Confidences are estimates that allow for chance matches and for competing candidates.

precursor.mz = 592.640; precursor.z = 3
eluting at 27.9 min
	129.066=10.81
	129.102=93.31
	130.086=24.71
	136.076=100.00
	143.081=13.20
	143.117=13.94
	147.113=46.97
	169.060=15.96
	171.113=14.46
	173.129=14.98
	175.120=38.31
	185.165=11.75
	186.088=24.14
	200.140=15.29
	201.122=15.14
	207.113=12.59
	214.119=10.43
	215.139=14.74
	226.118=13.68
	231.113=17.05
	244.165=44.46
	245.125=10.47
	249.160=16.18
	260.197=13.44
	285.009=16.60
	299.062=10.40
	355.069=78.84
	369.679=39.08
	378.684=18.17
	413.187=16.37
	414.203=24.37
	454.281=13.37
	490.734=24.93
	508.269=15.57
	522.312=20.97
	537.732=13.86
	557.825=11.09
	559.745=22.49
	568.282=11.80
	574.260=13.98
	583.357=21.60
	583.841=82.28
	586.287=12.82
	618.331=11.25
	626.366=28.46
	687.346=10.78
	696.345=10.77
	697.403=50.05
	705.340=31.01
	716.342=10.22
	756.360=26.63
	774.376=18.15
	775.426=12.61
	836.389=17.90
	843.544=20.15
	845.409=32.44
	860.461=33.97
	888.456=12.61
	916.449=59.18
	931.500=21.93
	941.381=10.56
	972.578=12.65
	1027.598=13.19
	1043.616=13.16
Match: RGDIGSTSAAYAVGH(+15.99)LGK (35%) or something else (65%)
Matched peaks: 129.102 (y1-H2O) | 130.086 (y1-NH3) | 136.076 (immonium Y) | 147.113 (y1) | 378.684 (b8-H2O²⁺) | 414.203 (b9-H2O²⁺) | 568.282 (b6-H2O) | 586.287 (b6) | 626.366 (y6) | 687.346 (b7) | 697.403 (y7) | 756.360 (b8-H2O) | 774.376 (b8) | 845.409 (b9) | 860.461 (y8) | 888.456 (parent²⁺) | 916.449 (b10) | 931.500 (y9)

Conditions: Proteolysis: trypsin.